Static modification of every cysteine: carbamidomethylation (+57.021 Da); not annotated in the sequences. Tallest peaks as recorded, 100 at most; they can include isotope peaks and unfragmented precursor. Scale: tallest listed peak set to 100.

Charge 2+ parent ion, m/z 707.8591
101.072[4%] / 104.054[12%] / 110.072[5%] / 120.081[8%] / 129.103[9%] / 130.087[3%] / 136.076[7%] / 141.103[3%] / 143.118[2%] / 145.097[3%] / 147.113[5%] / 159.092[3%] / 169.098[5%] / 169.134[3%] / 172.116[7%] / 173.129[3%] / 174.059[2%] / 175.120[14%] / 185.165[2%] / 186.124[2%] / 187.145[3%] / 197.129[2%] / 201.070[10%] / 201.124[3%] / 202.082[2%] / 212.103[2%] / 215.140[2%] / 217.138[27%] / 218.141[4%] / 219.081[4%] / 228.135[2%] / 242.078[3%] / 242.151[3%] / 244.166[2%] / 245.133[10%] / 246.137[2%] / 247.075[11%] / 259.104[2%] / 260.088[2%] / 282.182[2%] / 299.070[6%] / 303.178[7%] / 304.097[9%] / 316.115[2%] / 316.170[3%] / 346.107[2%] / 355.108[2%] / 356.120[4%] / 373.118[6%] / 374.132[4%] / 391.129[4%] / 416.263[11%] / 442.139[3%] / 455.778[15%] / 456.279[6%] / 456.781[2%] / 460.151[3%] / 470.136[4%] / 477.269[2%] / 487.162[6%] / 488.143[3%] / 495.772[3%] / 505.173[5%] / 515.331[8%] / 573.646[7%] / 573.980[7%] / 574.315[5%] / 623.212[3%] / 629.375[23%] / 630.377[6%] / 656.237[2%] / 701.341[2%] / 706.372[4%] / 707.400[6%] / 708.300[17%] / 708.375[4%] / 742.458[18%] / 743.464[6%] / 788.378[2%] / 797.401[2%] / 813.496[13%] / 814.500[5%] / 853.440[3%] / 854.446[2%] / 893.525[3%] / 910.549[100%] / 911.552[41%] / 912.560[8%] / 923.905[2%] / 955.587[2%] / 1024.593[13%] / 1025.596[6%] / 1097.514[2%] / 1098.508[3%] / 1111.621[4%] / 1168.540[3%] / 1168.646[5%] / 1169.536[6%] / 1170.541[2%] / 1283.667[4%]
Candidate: MDGSNPALNVLQR
How sure: 99%
Other possibilities: none
Theoretical neutral mass: 1413.7034 Da; Precursor error: +0.1 ppm; Bonds covered: 12 of 12; Protein: E3 ubiquitin-protein ligase TRIP12 (TRIP12, Q14669); Residues: 1110-1122; Protein's organism: Homo sapiens; Measured neutral mass: 1413.704 Da; Order taken from the database: none
Interpreted peaks: 175.120 is y1, 303.178 is y2, 416.263 is y3, 515.331 is y4, 629.375 is y5, 742.458 is y6, 813.496 is y7, 910.549 is y8, 455.778 is y8^2, 1024.593 is y9, 1111.621 is y10, 1168.646 is y11, 1283.667 is y12, 247.075 is b2, 304.097 is b3, 391.129 is b4, 505.173 is b5, 893.525 is y8-NH3, 373.118 is b4-H2O, 487.162 is b5-H2O, 488.143 is b5-NH3, 656.237 is b7-NH3, 219.081 is a2, 141.103 is int. PA-CO, 169.098 is int. PA, 202.082 is int. SN, 212.103 is int. NP, 228.135 is int. LN, 242.078 is int. DGS-H2O, 242.151 is int. LQ, 259.104 is int. GSN, 260.088 is int. DGS, 282.182 is int. PAL, 374.132 is int. DGSN, 101.072 is Q immonium, 104.054 is M immonium, 456.279 is y8^2 M+1, 456.781 is y8^2 M+2, 630.377 is y5 M+1, 743.464 is y6 M+1, 814.500 is y7 M+1, 911.552 is y8 M+1, 912.560 is y8 M+2, 1025.596 is y9 M+1

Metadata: Source species: Homo sapiens. Conditions of this sample: material: bladder tissue; method: LC-MS/MS, Q Exactive HF. Fragmentation was carried out by HCD.